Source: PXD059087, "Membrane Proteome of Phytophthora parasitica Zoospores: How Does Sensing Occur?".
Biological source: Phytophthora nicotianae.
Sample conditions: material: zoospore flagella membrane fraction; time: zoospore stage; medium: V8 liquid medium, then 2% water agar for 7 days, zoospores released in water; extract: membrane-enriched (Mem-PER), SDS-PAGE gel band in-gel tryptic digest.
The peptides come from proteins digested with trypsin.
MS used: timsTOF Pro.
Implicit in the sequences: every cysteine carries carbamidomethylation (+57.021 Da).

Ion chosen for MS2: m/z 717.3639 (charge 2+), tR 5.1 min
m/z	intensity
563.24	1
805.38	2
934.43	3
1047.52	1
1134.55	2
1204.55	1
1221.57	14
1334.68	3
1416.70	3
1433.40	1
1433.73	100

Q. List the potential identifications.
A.
* VISSIENKGDSER (confidence 99%)

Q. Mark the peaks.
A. 563.24 y5, 805.38 y7, 934.43 y8, 1047.52 y9, 1134.55 y10, 1204.55 y11-NH3, 1221.57 y11, 1334.68 y12, 1433.73 parent

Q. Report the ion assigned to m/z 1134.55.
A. m/z 1134.55 represents y10, namely the last 10 residues (SIENKGDSER), charge 1+.

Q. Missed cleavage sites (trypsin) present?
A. No cut occurred after K8, so the count is 1.

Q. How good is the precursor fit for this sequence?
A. Theory gives m/z 717.3652; the error is then -1.8 ppm.